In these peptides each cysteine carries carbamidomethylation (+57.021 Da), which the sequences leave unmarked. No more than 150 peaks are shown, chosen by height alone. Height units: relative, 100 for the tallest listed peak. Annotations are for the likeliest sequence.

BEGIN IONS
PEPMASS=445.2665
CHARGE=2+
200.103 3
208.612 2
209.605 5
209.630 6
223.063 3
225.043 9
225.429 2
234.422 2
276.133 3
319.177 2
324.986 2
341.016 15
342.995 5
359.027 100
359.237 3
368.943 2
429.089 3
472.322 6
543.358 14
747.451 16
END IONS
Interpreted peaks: 359.237 y(3) +AIR, 472.322 y(4) +L, 543.358 y(5) +A, 747.451 y(7) +GF, 200.103 b(3) +AAG, 276.133 internal AGF
Rank 1: AAGFALAIR
Estimated confidence: 75%
Other contenders: AAGFALALR, 25%
I/L variants: identical fragment masses.

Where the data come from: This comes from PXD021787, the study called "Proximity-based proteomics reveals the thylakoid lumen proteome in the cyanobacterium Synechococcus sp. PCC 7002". Species listed for the study: Synechococcus sp. and Picosynechococcus sp. PCC 7002. The sample: strain: PCC 7002; material: cells; medium: A+ medium, 37 °C, continuous light; treatment: biotin-phenol 2.5 mM 30 min then H2O2 10 mM 1 min (APEX2 labelling); extract: streptavidin enrichment of biotinylated proteins, on-bead trypsin digest. The proteins underwent trypsin digestion. Data were collected on Q Exactive HF-X. Fragment peaks have been charge-reduced to 1+ wherever their charge could be determined.